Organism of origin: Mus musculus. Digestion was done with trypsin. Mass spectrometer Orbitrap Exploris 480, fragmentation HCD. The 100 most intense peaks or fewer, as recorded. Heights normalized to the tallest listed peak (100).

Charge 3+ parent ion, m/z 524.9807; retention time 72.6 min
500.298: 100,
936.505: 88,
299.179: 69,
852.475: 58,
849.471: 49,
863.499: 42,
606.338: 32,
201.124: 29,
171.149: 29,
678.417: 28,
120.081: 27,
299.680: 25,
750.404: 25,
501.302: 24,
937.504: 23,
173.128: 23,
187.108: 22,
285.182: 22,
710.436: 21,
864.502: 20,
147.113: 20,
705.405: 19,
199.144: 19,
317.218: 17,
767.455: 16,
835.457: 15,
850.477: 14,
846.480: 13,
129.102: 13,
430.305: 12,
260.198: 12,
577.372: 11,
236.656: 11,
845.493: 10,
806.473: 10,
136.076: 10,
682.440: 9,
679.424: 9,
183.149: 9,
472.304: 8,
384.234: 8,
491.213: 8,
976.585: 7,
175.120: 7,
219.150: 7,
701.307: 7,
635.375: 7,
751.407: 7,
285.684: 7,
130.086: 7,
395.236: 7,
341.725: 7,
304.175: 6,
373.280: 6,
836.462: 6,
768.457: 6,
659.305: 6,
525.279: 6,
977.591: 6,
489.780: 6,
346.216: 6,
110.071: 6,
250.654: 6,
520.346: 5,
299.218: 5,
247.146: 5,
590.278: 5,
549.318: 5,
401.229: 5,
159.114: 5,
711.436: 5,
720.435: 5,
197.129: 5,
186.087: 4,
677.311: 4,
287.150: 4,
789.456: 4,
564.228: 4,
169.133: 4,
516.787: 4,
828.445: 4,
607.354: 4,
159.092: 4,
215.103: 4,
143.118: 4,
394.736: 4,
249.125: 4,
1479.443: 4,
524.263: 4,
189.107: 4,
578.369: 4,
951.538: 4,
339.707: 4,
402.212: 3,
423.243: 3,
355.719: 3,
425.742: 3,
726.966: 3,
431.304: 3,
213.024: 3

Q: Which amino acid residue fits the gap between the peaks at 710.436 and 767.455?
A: Delta = 57.019; match: glycine (G) (residue mass 57.021).

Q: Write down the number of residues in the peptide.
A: 14 residues.

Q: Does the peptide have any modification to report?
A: No.

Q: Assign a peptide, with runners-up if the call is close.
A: FRPVPLGQTFLGIK
Estimated probability: 0.99
Next best: none close

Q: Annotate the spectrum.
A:
120.081	F immonium
129.102	y1-H2O
130.086	y1-NH3
147.113	y1
159.114	y3++
169.133	internal PV-CO
186.087	internal GQ
197.129	internal PV
249.125	internal TF
250.654	b4++
260.198	y2
287.150	b2-NH3
299.179	b5++
299.680	b5++ isotope
304.175	b2
317.218	y3
339.707	y6++
355.719	b6++
384.234	b7++
394.736	y7-H2O++
395.236	y7-NH3++
401.229	b3
423.243	y8-H2O++
430.305	y4
431.304	y4 isotope
472.304	a4
489.780	b9-H2O++
500.298	b4
501.302	b4 isotope
577.372	y5
635.375	y12++
678.417	y6
679.424	y6 isotope
682.440	a6
705.405	b13-NH3++
710.436	b6
711.436	b6 isotope
767.455	b7
768.457	b7 isotope
789.456	y7-NH3
806.473	y7
845.493	y8-H2O
846.480	y8-NH3
863.499	y8
864.502	y8 isotope
976.585	y9
977.591	y9 isotope

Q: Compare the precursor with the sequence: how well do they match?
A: The theoretical value, m/z 524.9802, yields a relative error of +0.9 ppm.